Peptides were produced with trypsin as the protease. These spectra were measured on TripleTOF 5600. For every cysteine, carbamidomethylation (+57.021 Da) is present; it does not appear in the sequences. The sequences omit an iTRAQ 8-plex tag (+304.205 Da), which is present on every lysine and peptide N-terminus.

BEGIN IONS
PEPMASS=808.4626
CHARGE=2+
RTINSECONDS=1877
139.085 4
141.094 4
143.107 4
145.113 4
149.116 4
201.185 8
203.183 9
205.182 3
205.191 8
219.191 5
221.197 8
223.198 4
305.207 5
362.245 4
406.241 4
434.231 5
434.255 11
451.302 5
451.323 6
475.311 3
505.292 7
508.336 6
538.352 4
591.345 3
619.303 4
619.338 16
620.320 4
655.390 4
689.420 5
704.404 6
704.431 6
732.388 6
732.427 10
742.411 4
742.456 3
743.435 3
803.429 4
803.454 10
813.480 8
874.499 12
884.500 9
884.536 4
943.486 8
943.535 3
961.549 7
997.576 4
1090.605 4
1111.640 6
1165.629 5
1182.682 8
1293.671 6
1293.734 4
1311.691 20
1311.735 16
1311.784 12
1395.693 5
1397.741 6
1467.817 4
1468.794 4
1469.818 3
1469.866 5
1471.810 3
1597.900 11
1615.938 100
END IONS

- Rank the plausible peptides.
  EANLAASFGK
Certainty: 99%

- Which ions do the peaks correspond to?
  precursor (1615.938), b3 (619.338), b6 (874.499), b1 (434.255), b4 (732.427), b5 (803.454), y6 (884.500), y5 (813.480), y9 (1182.682), b2 (505.292), y2 (508.336), y1 (451.323), y8 (1111.640), a4 (704.431), b9 (1165.629), b8-H2O (1090.605), a3 (591.345)